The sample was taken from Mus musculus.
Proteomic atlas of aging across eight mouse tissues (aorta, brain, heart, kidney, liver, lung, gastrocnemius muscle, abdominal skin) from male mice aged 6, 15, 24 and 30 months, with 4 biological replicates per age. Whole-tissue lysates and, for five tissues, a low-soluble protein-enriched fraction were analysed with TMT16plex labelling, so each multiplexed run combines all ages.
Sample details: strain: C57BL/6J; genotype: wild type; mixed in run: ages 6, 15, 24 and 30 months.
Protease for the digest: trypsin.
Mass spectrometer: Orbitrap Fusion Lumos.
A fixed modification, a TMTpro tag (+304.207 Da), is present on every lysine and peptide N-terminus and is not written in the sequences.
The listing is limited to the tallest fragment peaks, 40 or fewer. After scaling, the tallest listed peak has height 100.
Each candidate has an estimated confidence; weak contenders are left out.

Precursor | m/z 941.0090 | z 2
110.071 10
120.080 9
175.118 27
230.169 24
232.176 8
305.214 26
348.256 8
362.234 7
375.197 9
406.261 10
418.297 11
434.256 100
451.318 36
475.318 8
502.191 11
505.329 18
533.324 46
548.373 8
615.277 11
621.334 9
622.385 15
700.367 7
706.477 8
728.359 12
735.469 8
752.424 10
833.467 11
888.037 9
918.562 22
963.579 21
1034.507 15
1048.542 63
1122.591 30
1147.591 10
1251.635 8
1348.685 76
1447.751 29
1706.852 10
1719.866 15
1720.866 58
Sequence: EVPEGW(diox)LIFVAER [probable, 90%]
Theoretical neutral mass: 1880.0005 Da
Backbone bonds with an ion: 9 of 12
Neutral mass: 1880.003 Da
Order not fixed by the main ion series: G5-W6, F9-V10, A11-E12
What each peak is:
110.071 10 none
120.080 9 imm F
175.118 27 y(1)
230.169 24 none
232.176 8 none
305.214 26 intact tag
348.256 8 none
362.234 7 none
375.197 9 y(3)
406.261 10 a(1)
418.297 11 none
434.256 100 b(1)
451.318 36 none
475.318 8 none
502.191 11 int. PEGW(diox)
505.329 18 a(2)
533.324 46 b(2)
548.373 8 none
615.277 11 int. PEGW(diox)L
621.334 9 y(5)
622.385 15 none
700.367 7 none
706.477 8 none
728.359 12 int. PEGW(diox)LI
735.469 8 none
752.424 10 none
833.467 11 none
888.037 9 none
918.562 22 none
963.579 21 none
1034.507 15 b(6)
1048.542 63 y(8)-NH3
1122.591 30 y(9)
1147.591 10 b(7)
1251.635 8 y(10)
1348.685 76 y(11)
1447.751 29 y(12)
1706.852 10 none
1719.866 15 none
1720.866 58 none